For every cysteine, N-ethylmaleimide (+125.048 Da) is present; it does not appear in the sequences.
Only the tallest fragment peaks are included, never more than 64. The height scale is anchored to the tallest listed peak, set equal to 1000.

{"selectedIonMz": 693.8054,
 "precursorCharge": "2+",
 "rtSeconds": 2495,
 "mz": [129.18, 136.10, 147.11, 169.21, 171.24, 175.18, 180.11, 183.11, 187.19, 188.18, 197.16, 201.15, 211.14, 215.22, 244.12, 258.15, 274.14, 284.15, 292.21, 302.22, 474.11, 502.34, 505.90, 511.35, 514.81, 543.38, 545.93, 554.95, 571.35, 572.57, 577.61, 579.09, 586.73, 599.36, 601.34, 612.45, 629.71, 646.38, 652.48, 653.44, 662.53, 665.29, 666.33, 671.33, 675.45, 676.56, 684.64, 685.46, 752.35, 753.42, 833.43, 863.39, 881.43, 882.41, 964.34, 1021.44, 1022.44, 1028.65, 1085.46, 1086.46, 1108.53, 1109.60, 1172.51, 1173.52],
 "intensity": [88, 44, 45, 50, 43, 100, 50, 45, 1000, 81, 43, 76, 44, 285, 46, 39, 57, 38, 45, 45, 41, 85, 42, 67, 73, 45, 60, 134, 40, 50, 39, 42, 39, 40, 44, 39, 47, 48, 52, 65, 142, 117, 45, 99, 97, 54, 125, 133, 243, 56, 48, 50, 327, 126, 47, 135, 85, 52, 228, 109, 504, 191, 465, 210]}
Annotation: 175.18 [y1], 502.34 [y3], 665.29 [y4], 752.35 [y5], 881.43 [y6], 514.81 [y7^2], 1085.46 [y8], 543.38 [y8^2], 1172.51 [y9], 215.22 [b2], 302.22 [b3], 863.39 [y6-H2O], 197.16 [b2-H2O], 284.15 [b3-H2O], 187.19 [a2], 684.64 [parent-H2O^2], 136.10 [immonium Y], 666.33 [y4 M+1], 753.42 [y5 M+1], 882.41 [y6 M+1], 1086.46 [y8 M+1], 1173.52 [y9 M+1]
Best hit: TLSGM[+15.9949]ESYCVR - high
Modifications: oxidation on M5
Theoretical neutral mass: 1385.5955 Da
Matched intensity: 55%
Observed mass: 1385.596 Da

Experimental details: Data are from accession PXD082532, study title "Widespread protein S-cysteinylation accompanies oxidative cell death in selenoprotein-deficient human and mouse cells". The study covers Homo sapiens and Mus musculus. Sample details: extract: in-gel tryptic digest. For digestion, trypsin was used. The peptide ions were fragmented by HCD; the mass spectrometer was Orbitrap Fusion Lumos. MS2 resolution: low (0.5 m/z tolerance).